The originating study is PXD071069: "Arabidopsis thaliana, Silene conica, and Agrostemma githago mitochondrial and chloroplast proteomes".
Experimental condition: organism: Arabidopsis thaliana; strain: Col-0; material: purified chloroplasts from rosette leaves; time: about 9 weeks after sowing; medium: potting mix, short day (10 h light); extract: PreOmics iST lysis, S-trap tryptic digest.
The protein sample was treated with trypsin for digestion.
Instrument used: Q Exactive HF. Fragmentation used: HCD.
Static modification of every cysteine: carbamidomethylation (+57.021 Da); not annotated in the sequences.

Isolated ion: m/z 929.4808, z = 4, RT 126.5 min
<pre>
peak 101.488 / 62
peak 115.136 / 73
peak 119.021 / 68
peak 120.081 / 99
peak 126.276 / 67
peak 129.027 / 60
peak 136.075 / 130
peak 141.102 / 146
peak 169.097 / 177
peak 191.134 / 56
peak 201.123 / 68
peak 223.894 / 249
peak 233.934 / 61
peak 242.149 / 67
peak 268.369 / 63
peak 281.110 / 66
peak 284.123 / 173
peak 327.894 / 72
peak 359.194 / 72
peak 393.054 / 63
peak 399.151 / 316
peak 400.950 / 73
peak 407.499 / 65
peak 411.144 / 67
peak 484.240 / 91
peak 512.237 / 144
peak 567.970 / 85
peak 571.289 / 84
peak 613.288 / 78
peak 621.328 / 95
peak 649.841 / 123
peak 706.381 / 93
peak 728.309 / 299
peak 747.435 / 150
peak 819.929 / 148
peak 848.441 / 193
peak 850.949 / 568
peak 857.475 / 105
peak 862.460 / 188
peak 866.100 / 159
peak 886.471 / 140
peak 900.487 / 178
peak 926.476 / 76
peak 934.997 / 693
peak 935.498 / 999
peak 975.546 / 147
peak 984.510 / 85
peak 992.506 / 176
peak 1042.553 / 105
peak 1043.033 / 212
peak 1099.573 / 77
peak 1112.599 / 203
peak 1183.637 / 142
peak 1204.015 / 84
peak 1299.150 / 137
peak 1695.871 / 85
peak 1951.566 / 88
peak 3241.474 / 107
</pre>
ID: GSITSIQAVYVPADDLTDPAPATTFAHLDATTVLSR
ID confidence: about even
Lower-ranked matches: GSITSVQAIYVPADDLTDPAPATTFAHLDATTVLSR, about even
The fragments do not clearly separate these candidates.
Neutral mass: 3713.894 Da
Fragment ions, assuming the first:
120.081,imm. F
136.075,imm. Y
284.123,internal PAD
359.194,b4
399.151,internal PADD
512.237,internal PADDL
747.435,y7
850.949,y16++
857.475,b9
862.460,y8
866.100,y25+++
886.471,y17++
926.476,y18-NH3++
934.997,y18++
935.498,y18++ isotope
975.546,y9
992.506,y19++
1043.033,y20++
1099.573,y21++
1112.599,y10
1183.637,y11